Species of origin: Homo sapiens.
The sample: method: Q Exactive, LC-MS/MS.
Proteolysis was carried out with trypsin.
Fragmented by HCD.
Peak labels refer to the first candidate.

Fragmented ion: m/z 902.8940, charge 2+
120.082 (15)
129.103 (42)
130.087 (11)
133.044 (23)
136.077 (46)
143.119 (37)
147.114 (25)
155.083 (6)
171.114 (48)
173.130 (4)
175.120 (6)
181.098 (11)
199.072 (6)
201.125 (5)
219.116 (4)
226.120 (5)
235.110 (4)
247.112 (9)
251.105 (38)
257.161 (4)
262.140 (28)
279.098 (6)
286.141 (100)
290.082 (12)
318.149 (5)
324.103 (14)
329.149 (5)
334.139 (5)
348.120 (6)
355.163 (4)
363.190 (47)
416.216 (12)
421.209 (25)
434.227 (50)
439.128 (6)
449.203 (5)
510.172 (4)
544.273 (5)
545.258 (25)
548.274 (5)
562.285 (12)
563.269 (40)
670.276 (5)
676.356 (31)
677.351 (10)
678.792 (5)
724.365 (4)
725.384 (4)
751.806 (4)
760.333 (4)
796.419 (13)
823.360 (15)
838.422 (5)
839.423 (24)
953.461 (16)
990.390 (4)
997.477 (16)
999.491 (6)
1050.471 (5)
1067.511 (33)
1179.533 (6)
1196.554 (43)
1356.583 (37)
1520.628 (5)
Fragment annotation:
129.103: y1-H2O
130.087: y1-NH3
133.044: imm C(cam)
136.077: imm Y
143.119: a2
147.114: y1
171.114: b2
251.105: internal DY-CO
262.140: y2
279.098: internal DY
286.141: b3
290.082: internal C(+57.02)E
324.103: internal YC(+57.02)
363.190: y3
416.216: y4-H2O
421.209: a4
434.227: y4
439.128: internal DYC(+57.02)
449.203: b4
510.172: internal ADYC(+57.02)
545.258: y5-H2O
563.269: y5
670.276: y11-NH3++
676.356: y6
678.792: y11++
751.806: y12-NH3++
760.333: y12++
839.423: y7
953.461: y8
1050.471: y9-NH3
1067.511: y9
1179.533: y10-NH3
1196.554: y10
1356.583: y11
Candidate: VADYC(+57.02)ENNYIQ(+0.98)ATDK 99%
Modified residues: carbamidomethylation on C5 and deamidation on Q11; Monoisotopic mass: 1803.7621 Da; Mass error: +6.3 ppm; Explained intensity: 80%; Taxon: Homo sapiens; Measured neutral mass: 1803.773 Da; Residues whose order the peaks leave open: V1-A2